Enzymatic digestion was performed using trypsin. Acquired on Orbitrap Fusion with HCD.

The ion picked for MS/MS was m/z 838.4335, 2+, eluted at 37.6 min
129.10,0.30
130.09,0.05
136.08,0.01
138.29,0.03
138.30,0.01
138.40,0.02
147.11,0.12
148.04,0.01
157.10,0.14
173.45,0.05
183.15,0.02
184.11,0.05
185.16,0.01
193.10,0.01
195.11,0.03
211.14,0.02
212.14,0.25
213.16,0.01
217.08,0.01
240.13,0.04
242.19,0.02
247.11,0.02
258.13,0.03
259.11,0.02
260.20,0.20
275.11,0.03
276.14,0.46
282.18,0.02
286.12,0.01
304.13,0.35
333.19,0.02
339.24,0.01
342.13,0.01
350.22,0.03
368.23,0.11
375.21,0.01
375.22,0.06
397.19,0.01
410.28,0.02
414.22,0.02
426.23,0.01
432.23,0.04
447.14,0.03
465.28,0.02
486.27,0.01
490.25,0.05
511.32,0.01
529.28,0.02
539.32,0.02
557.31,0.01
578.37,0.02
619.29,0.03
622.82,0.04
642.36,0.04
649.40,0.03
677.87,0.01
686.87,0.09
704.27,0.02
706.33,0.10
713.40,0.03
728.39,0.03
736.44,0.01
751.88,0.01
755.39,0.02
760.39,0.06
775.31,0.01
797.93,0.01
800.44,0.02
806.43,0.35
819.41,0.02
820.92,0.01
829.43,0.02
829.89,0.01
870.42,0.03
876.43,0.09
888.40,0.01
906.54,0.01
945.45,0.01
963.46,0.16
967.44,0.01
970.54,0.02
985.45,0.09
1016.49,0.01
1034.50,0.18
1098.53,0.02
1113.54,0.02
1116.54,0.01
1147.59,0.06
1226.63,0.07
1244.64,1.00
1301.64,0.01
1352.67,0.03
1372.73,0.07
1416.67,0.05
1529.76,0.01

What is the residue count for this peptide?
Number of residues: 16.

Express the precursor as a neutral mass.
By the relation M = (m/z − 1.00728) × 2, M is 1674.852 Da.

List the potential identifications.
GVM(ox)KPIASGLSEDDLK
Assignment confidence: confident

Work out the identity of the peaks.
- y12, 1244.64
- a3, 276.14
- b3, 304.13
- parent-64^2+, 806.43
- a2, 129.10
- y2, 260.20
- y10, 1034.50
- y9, 963.46
- b2, 157.10
- y1, 147.11
- b4-64, 368.23
- y6, 706.33
- y13^2+, 686.87
- y8, 876.43
- y12-18, 1226.63
- y13, 1372.73
- y14^2+, 760.39
- y3, 375.22
- y11, 1147.59
- y4, 490.25
- b14, 1416.67
- y1-17, 130.09
- b3-64, 240.13
- b6, 642.36
- b4, 432.23
- y12^2+, 622.82
- b7, 713.40
- y5, 619.29
- b14-64, 1352.67
- y14-64^2+, 728.39
- int SEDD, 447.14
- b7-64, 649.40
- b10, 970.54
- y7, 819.41
- parent-18^2+, 829.43
- int PIA, 282.18
- int PI-28, 183.15
- int PIASGL, 539.32
- b5-64, 465.28
- b8, 800.44
- y2-18, 242.19
- b4-18, 414.22
- int KPIA, 410.28
- b6-64, 578.37
- int VM(ox), 247.11
- int PI, 211.14
- b5, 529.28
- int KPI, 339.24
- int M(ox)KPI, 486.27
- b15, 1529.76
- y10-18, 1016.49
- int SE, 217.08
- int VM(ox)K, 375.21
- b10-64, 906.54
- b13, 1301.64
- b8-64, 736.44
- b3-18, 286.12
- y13-18^2+, 677.87
- y9-18, 945.45
- int PIASG, 426.23

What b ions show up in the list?
b2, b3, b4, b5, b6, b7, b8, b10, b13, b14 and b15.

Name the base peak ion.
The ion y12 gives the peak at m/z 1244.64; it corresponds to the last 12 residues (PIASGLSEDDLK), charge 1+.

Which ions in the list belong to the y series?
y1, y2, y3, y4, y5, y6, y7, y8, y9, y10, y11, y12, y13 and y14.

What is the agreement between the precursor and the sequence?
The expected m/z is 838.4322, making the error +1.6 ppm.